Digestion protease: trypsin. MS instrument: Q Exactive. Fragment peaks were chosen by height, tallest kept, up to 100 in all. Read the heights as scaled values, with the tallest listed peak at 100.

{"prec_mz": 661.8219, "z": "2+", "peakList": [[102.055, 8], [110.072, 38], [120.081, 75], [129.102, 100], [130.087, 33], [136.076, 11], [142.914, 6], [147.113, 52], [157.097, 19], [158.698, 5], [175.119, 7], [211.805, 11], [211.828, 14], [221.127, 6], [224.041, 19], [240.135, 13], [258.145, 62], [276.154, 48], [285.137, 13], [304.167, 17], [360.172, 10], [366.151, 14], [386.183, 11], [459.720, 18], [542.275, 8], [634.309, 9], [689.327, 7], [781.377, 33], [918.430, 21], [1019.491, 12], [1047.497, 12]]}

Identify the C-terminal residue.
That is lysine (K).

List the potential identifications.
- GVFTHFATADEK | 0.99

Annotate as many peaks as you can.
147.113 y1
276.154 y2
634.309 y6
781.377 y7
918.430 y8
459.720 y8^2+
1019.491 y9
157.097 b2
304.167 b3
542.275 b5
689.327 b6
1047.497 b10
130.087 y1-17
258.145 y2-18
129.102 a2
285.137 int(HF)
386.183 int(FTH)
102.055 immonium E
110.072 immonium H
120.081 immonium F

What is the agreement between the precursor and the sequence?
Referenced to the computed m/z of 661.8224, the error is -0.8 ppm.

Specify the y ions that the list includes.
y1, y2, y6, y7, y8 and y9.

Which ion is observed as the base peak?
The signal at m/z 129.102 corresponds to a2, namely the first 2 residues (GV), charge 1+, minus CO.

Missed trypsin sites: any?
No.